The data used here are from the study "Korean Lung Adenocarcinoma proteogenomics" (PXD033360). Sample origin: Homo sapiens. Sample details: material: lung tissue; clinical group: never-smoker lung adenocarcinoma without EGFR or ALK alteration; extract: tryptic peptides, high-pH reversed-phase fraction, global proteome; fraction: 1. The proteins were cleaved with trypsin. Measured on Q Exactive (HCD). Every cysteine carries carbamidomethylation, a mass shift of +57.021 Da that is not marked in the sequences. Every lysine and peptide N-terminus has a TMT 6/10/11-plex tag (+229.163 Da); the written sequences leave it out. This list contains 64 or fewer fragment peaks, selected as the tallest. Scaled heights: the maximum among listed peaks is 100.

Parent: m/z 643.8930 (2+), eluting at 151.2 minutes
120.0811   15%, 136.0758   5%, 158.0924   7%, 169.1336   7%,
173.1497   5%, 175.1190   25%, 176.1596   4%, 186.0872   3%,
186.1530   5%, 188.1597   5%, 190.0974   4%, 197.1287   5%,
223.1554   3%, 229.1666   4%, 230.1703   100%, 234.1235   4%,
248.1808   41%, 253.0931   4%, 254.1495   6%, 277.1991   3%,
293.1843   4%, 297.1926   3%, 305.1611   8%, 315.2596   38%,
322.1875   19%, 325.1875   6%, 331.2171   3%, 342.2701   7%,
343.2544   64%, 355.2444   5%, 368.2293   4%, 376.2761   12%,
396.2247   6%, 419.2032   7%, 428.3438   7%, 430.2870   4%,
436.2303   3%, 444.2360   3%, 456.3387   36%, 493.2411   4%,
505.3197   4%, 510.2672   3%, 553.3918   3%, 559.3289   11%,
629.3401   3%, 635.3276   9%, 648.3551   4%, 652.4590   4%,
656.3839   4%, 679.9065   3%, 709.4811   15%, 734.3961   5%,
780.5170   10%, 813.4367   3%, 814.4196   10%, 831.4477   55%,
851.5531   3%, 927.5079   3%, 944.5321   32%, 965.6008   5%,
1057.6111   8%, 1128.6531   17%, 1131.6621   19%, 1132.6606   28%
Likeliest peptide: ILPVGAANFR
ID confidence: confident, 99%
PTMs: only the fixed ones | Elemental formula: C57[13C]4H100N15[15N]O14 | Monoisotopic mass: 1285.7709 Da | Precursor mass error: +0.4 ppm | Specificity: one end was not made by the enzyme | Residues whose order the peaks leave open: none
Ion assignments:
230.17	whole tag
343.25	b(1)
831.45	y(8)
315.26	a(1)
456.34	b(2)
944.53	y(9)
175.12	y(1)
322.19	y(2)
709.48	b(5)
120.08	immonium F
780.52	b(6)
814.42	y(8)-NH3
635.33	y(6)
305.16	y(2)-NH3
158.09	y(1)-NH3
419.20	y(3)-NH3
169.13	internal-PV-CO
428.34	a(2)
254.15	internal-PVG
325.19	internal-PVGA
396.22	internal-PVGAA
197.13	internal-PV
734.40	y(7)
965.60	b(8)
652.46	b(4)
851.55	b(7)
553.39	b(3)
436.23	y(3)
186.09	internal-AN
510.27	internal-PVGAAN
927.51	y(9)-NH3